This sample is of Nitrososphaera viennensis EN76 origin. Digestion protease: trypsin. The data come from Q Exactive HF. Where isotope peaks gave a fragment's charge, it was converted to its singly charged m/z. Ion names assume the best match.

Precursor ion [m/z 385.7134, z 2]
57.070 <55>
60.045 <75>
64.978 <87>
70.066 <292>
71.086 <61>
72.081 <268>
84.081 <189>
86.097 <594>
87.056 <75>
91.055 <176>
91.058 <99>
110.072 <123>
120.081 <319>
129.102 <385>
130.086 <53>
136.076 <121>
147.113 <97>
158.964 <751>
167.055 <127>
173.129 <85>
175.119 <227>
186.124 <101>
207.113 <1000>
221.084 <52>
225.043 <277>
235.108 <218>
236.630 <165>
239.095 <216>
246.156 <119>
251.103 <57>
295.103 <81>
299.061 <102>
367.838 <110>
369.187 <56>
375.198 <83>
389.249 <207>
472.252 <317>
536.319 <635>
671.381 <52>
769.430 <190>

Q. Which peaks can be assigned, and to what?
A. 147.113 y1 +K; 389.249 y4 +GGK; 536.319 y5 +F; 235.108 b2 +SF; 129.102 y1-H2O; 130.086 y1-NH3; 60.045 a1; 207.113 a2; 84.081 K-NH3 immonium; 120.081 F immonium

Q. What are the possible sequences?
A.
1. SFFGGKK 0.95